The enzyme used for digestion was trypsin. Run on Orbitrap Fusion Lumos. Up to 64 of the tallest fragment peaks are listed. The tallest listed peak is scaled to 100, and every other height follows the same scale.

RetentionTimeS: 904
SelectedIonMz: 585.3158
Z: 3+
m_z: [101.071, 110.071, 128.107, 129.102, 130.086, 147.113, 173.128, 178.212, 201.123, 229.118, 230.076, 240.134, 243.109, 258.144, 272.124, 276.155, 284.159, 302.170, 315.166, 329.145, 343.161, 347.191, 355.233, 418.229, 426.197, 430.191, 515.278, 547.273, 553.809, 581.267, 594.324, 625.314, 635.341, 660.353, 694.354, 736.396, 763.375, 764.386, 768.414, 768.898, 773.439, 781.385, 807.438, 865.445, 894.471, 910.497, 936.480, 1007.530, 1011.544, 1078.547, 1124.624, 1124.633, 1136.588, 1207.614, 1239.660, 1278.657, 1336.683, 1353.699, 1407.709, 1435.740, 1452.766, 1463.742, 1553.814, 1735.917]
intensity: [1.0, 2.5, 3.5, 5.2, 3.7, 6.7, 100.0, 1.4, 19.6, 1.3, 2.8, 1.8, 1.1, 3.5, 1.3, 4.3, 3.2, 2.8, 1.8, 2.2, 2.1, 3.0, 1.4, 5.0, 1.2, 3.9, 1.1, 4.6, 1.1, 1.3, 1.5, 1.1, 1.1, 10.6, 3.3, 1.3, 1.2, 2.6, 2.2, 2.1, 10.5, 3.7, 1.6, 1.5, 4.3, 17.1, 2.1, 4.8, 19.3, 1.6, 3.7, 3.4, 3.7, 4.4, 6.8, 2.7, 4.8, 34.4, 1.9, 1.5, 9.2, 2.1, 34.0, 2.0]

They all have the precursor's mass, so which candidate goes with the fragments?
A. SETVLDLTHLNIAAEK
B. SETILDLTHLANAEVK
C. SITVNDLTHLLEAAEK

Answer: C, SITVNDLTHLLEAAEK. Matched b and y ion counts: 4 for A, 1 for B and 17 for C.

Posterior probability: 0.99
Peak labels: 147.113 [y1], 276.155 [y2], 347.191 [y3], 418.229 [y4], 547.273 [y5], 660.353 [y6], 773.439 [y7], 910.497 [y8], 1011.544 [y9], 1124.633 [y10], 1239.660 [y11], 1353.699 [y12], 1452.766 [y13], 1553.814 [y14], 201.123 [b2], 302.170 [b3], 515.278 [b5], 129.102 [y1-H2O], 130.086 [y1-NH3], 258.144 [y2-H2O], 553.809 [y10-H2O 2+], 1336.683 [y12-NH3], 1435.740 [y13-NH3], 768.898 [y14-NH3 2+], 284.159 [b3-H2O], 173.128 [a2], 229.118 [int. DL], 230.076 [int. ND], 272.124 [int. EAA], 315.166 [int. TVN], 329.145 [int. VND], 343.161 [int. NDL], 430.191 [int. TVND], 110.071 [Imm-H]